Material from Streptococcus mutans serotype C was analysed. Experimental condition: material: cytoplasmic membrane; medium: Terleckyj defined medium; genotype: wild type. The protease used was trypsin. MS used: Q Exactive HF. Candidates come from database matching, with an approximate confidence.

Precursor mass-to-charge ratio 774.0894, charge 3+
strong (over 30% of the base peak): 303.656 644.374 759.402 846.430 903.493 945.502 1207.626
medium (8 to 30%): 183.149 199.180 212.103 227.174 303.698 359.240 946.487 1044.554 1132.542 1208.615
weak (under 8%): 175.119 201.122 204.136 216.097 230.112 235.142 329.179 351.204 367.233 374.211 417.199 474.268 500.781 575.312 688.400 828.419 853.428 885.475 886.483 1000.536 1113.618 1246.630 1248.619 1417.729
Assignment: LIAGYGITNPIYVVSN(+0.98)GIDLAR (0.99)
Mods: deamidation on N16
Elemental formula: C106H170N26O32
Error: -0.5 ppm
Matched intensity: 71%
Cleavages seen: 14 of 21
Protein's organism: Streptococcus mutans
Neutral mass: 2319.246 Da
Order not fixed by the main ion series: A3-G6, T8-N9, G17-I18, L20-A21
Fragment annotation: 175.12: y1, 199.18: a2, 212.10: internal-NP, 216.10: internal-TN, 227.17: b2, 329.18: internal-ITN, 359.24: y3, 474.27: y4, 575.31: b6, 644.37: y6, 688.40: b7, 759.40: y7, 828.42: y8-H2O, 846.43: y8, 885.48: b9-H2O, 886.48: b9-NH3, 903.49: b9, 945.50: y9, 1000.54: b10, 1044.55: y10, 1113.62: b11, 1207.63: y11